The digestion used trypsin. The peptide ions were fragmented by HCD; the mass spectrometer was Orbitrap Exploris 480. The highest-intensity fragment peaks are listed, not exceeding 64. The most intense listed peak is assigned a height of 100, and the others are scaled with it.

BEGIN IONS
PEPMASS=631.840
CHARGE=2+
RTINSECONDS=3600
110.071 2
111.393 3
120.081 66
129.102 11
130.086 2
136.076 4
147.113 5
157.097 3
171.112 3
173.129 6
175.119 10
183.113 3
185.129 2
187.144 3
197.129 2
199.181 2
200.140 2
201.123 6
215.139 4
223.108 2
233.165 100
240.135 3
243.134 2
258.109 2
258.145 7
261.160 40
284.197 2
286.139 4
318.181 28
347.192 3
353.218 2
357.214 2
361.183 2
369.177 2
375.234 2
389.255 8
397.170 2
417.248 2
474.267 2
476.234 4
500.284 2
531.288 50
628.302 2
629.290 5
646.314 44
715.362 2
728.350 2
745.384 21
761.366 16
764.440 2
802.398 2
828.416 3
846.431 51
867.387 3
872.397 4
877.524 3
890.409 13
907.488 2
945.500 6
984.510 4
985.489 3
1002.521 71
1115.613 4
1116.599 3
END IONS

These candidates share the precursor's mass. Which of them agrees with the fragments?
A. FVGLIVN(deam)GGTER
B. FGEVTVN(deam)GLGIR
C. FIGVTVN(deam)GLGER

C
b and y ions that find a matching peak: 4 for A, 2 for B and 13 for C.

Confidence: almost certain, 99%
Assigned peaks:
| m/z | ion |
|---|---|
| 120.081 | F immonium |
| 129.102 | internal-GV-CO |
| 157.097 | internal-GV |
| 171.112 | internal-IG |
| 173.129 | internal-VT-CO |
| 175.119 | y1 |
| 183.113 | internal-VT-H2O |
| 201.123 | internal-VT |
| 233.165 | a2 |
| 240.135 | internal-GVT-H2O |
| 258.145 | internal-GVT |
| 261.160 | b2 |
| 286.139 | internal-N(deam)GL |
| 318.181 | b3 |
| 357.214 | internal-GVTV |
| 361.183 | y3 |
| 389.255 | a4 |
| 417.248 | b4 |
| 474.267 | y4 |
| 500.284 | b5-H2O |
| 531.288 | y5 |
| 628.302 | y6-H2O |
| 629.290 | y6-NH3 |
| 646.314 | y6 |
| 715.362 | b7-NH3 |
| 728.350 | y7-NH3 |
| 745.384 | y7 |
| 828.416 | y8-H2O |
| 846.431 | y8 |
| 945.500 | y9 |
| 984.510 | y10-H2O |
| 985.489 | y10-NH3 |
| 1002.521 | y10 |
| 1115.613 | y11 |